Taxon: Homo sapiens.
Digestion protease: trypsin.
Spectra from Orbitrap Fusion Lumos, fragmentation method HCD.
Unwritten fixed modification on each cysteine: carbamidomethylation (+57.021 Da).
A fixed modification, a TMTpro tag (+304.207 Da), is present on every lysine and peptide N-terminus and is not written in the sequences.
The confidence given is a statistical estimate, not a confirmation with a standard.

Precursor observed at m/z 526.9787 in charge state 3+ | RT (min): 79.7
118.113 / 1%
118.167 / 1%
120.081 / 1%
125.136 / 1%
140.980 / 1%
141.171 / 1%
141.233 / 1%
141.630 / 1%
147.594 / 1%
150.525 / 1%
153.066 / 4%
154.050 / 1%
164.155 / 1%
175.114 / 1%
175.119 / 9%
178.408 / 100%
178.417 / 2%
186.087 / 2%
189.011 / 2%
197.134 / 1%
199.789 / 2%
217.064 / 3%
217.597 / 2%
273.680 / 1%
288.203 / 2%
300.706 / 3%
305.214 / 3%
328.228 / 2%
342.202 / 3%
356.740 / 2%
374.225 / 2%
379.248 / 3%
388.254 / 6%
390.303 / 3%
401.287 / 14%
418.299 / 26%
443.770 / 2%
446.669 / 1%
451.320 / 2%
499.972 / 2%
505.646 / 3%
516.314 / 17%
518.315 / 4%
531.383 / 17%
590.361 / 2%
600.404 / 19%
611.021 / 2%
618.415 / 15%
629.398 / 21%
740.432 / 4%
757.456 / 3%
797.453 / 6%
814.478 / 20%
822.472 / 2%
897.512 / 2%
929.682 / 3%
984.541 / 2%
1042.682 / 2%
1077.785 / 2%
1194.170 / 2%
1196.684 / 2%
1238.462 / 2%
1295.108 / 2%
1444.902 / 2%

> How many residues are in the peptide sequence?
The peptide is 11 residues long.

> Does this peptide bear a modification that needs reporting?
Yes. To report: oxidation on M4.

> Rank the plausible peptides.
LLSM[Oxidation]GQLDLLR
How sure: 99%

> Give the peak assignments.
175.12 = y1 | 186.09 = int. GQ | 288.20 = y2 | 305.21 = whole tag | 342.20 = int. LDL | 390.30 = a1 | 401.29 = y3 | 418.30 = b1 | 505.65 = p-CH4SO+++ | 516.31 = y4 | 531.38 = b2 | 600.40 = b3-H2O | 618.42 = b3 | 629.40 = y5 | 740.43 = y6-NH3 | 757.46 = y6 | 797.45 = y7-NH3 | 814.48 = y7 | 822.47 = b5 | 897.51 = y8-CH4SO | 984.54 = y9-CH4SO

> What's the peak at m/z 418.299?
Ion: b1. m/z: 418.299. Corresponds to the first residue (L), charge 1+.

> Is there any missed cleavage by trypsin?
None.

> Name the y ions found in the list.
y1, y2, y3, y4, y5, y6 and y7.